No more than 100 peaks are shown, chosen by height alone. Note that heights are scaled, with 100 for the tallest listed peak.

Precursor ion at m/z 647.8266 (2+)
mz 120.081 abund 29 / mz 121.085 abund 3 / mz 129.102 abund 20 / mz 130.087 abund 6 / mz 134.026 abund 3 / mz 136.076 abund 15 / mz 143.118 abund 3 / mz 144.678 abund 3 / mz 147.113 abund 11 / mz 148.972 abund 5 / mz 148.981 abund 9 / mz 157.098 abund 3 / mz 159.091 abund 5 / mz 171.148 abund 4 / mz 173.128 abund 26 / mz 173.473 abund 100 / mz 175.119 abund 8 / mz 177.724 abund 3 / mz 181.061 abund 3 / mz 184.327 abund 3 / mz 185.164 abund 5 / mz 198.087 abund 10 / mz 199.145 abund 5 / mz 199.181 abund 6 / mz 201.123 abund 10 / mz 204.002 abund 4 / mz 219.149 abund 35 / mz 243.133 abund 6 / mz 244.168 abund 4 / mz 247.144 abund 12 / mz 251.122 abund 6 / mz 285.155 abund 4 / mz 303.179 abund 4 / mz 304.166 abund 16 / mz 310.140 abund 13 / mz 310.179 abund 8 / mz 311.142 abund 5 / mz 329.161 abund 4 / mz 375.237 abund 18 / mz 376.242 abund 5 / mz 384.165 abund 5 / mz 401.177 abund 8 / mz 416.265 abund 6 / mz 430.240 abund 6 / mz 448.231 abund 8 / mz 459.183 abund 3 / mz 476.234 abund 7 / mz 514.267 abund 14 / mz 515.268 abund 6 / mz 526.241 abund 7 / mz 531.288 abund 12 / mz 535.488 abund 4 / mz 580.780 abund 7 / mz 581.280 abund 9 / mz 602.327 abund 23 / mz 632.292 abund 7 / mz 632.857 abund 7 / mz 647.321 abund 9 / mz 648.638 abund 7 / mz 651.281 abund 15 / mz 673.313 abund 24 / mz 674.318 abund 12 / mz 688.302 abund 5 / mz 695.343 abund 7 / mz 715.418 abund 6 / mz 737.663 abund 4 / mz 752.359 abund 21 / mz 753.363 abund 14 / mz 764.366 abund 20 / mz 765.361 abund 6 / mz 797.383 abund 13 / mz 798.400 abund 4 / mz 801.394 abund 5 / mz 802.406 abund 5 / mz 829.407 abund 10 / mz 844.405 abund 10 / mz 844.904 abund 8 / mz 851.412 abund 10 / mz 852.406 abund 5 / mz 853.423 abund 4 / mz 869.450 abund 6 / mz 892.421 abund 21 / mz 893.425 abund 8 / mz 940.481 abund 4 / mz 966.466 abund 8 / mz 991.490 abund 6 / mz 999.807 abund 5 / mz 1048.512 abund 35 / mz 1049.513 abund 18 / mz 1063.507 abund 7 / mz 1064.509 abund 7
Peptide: FVGVQLC(+58.01)N(+0.98)SLR (confidence 0.99)
Mods: carboxymethylation on C7 and deamidation on N8
Formula: C56H91N15O18S
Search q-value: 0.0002
Peak assignments:
175.119: y1 +R
375.237: y3 +SL
651.281: y5 +C(+58.01)N(+0.98)
764.366: y6 +L
892.421: y7 +Q
991.490: y8 +V
1048.512: y9 +G
247.144: b2 +FV
304.166: b3 +G
531.288: b5 +VQ
514.267: b5-NH3
219.149: a2
285.155: GVQ internal
120.081: imm. F
121.085: imm. F isotope
376.242: y3 isotope
515.268: b5-NH3 isotope
893.425: y7 isotope
1049.513: y9 isotope

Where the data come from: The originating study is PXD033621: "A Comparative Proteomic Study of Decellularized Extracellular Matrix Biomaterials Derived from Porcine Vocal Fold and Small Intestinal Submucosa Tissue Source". Material from Sus scrofa was analysed. The sample: material: vocal fold; treatment: native (not decellularized). Proteins were subjected to digestion with trypsin. The mass spectrometer was Orbitrap Fusion.